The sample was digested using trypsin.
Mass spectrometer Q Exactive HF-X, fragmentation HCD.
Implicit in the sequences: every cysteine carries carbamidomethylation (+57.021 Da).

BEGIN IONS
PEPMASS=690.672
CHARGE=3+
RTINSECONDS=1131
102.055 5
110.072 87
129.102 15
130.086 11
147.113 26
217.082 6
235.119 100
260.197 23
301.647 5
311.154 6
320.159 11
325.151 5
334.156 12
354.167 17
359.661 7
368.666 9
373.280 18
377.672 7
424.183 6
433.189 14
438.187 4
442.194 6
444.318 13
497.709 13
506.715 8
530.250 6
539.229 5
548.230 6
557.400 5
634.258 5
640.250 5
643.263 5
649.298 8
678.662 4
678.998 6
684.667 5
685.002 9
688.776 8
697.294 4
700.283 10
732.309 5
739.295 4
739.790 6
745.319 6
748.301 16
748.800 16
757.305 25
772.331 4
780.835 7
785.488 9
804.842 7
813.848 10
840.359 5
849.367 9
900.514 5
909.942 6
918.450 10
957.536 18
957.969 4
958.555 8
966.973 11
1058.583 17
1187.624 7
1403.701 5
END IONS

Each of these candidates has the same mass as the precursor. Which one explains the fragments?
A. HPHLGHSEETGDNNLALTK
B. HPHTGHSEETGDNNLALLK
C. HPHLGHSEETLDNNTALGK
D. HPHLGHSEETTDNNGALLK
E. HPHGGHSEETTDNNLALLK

It is B, HPHTGHSEETGDNNLALLK.

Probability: 0.99
Fragment ions: 102.055 imm(E) | 110.072 imm(H) | 129.102 y1-H2O | 130.086 y1-NH3 | 147.113 y1 | 217.082 int(SE) | 235.119 b2 | 260.197 y2 | 325.151 b6-H2O 2+ | 334.156 b6 2+ | 354.167 b3-H2O | 368.666 b7-H2O 2+ | 373.280 y3 | 377.672 b7 2+ | 433.189 b8-H2O 2+ | 442.194 b8 2+ | 444.318 y4 | 497.709 b9-H2O 2+ | 506.715 b9 2+ | 530.250 b5 | 548.230 b10-H2O 2+ | 557.400 y5 | 634.258 b12-H2O 2+ | 643.263 b12 2+ | 649.298 b6-H2O | 684.667 prec-H2O 3+ | 685.002 prec-NH3 3+ | 700.283 b13 2+ | 748.301 b14-H2O 2+ | 748.800 b14-H2O 2+ M+1 | 757.305 b14 2+ | 785.488 y7 | 804.842 b15-H2O 2+ | 813.848 b15 2+ | 840.359 b16-H2O 2+ | 849.367 b16 2+ | 900.514 y8 | 909.942 y17-NH3 2+ | 918.450 y17 2+ | 957.536 y9 | 957.969 y18-H2O 2+ | 966.973 y18 2+ | 1058.583 y10 | 1187.624 y11 | 1403.701 y13